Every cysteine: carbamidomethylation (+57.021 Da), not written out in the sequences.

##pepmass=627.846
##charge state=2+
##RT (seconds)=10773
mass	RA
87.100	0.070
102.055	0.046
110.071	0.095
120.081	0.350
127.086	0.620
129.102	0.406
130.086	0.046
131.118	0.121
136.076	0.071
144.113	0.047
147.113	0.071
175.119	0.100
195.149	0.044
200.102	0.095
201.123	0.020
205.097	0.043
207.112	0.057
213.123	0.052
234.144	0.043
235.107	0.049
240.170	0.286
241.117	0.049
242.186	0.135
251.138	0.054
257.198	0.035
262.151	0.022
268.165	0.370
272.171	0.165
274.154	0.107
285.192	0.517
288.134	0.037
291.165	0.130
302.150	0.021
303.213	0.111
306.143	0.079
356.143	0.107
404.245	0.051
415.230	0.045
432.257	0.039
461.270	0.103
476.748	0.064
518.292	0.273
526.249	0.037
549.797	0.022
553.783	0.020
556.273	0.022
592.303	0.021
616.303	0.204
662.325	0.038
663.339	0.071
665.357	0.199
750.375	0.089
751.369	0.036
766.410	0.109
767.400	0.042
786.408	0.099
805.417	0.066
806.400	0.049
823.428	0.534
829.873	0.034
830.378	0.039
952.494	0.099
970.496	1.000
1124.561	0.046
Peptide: (+43.01)-LKFGTFGGLGSK [99%]
Modified residues: carbamylation on the N-terminus; Formula: C58H91N15O16; Monoisotopic mass: 1253.6768 Da; Species: Homo sapiens; Precursor neutral mass: 1253.677 Da; Residues the ladder does not order: none
Identified fragments:
imm(F) 120.081
a1 129.102
y1-NH3 130.086
y1 147.113
internal FG 205.097
y2 234.144
y6-NH3^2 251.138
a2 257.198
b2-NH3 268.165
b2 285.192
internal FGT-H2O 288.134
y3 291.165
internal FGT 306.143
y4 404.245
b3-NH3 415.230
b3 432.257
y5 461.270
y10-H2O^2 476.748
y6 518.292
y11^2 549.797
y7 665.357
y8 766.410
y9-H2O 805.417
y9-NH3 806.400
y9 823.428
y10-H2O 952.494
y10 970.496

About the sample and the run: The sample under study is from Homo sapiens. Recorded for this sample: strain: LoVo. Enzyme: trypsin. Method used for fragmentation: HCD.